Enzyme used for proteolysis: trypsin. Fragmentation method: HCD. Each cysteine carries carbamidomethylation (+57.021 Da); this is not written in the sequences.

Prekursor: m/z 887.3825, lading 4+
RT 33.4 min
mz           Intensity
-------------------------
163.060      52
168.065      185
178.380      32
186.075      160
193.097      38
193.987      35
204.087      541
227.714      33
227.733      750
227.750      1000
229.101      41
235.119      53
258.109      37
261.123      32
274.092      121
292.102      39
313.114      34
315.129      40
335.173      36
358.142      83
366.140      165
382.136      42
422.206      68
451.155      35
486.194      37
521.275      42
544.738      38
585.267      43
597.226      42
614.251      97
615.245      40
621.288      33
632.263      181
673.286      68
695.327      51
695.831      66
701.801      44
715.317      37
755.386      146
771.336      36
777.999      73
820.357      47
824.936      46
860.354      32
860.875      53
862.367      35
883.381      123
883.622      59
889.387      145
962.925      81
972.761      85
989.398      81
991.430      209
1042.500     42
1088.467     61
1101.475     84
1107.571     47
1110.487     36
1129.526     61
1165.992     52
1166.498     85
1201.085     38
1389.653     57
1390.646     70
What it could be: {"QGSGSSQPMEVQEGYGFGTDDPYSSAEPHVSGMK": 0.99}
Formula: C149H220N40O57S2 | Error: +0.6 ppm | Bond coverage: 17 of 33 | Measured neutral mass: 3545.501 Da | Stretches of unproven order: Q1-Q7, P8-M9, G14-Y15, T19-D21, P22-Y23, S25-E27, P28-H29, G32-K34
Peak identities: y2-17 (261.123) | b4-17 (313.114) | internal QEG (315.129) | y3 (335.173) | internal PME (358.142) | y4 (422.206) | b6-18 (486.194) | y5 (521.275) | internal PMEVQ (585.267) | b7-18 (614.251) | b7-17 (615.245) | b7 (632.263) | y13^2 (695.327) | y13^2+i (695.831) | y7 (755.386) | y23^3 (820.357) | b9 (860.354) | y16^2 (860.875) | y17^2 (889.387) | y18^2 (962.925) | b10 (989.398) | y19^2 (991.430) | y10 (1042.500) | b11 (1088.467) | y21^2 (1101.475) | y11 (1129.526) | y22^2 (1165.992) | y22^2+i (1166.498) | y13 (1389.653) | y13+i (1390.646)